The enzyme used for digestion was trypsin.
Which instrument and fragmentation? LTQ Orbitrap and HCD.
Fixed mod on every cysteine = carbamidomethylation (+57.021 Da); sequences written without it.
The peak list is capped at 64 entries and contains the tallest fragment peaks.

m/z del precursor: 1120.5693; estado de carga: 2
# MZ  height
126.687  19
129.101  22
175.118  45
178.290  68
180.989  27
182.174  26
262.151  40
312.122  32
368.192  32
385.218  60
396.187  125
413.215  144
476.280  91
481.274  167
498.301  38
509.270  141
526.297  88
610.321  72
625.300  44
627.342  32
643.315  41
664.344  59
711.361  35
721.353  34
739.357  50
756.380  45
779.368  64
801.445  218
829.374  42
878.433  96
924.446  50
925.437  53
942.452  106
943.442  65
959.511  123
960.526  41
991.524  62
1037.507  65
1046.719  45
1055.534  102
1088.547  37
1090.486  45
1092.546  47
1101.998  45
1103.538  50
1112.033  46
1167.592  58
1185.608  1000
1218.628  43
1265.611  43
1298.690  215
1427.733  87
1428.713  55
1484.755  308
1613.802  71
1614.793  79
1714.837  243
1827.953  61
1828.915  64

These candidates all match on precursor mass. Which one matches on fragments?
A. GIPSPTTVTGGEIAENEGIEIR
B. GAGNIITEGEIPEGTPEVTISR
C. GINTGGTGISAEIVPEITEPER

B: GAGNIITEGEIPEGTPEVTISR. How many b and y ions match? 1 for A, 18 for B and 1 for C.

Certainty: confident, 99%
Annotated peaks: [(175.118, "y1"), (262.151, "y2"), (385.218, "a5"), (396.187, "b5-NH3"), (413.215, "b5"), (476.280, "y4"), (498.301, "a6"), (509.270, "b6-NH3"), (526.297, "b6"), (610.321, "b7-NH3"), (627.342, "b7"), (739.357, "b8-NH3"), (756.380, "b8"), (801.445, "y7"), (924.446, "b10-H2O"), (942.452, "b10"), (959.511, "y9"), (1055.534, "b11"), (1088.547, "y10"), (1167.592, "y11-H2O"), (1185.608, "y11"), (1298.690, "y12"), (1427.733, "y13"), (1484.755, "y14"), (1613.802, "y15"), (1614.793, "y15+i"), (1714.837, "y16")]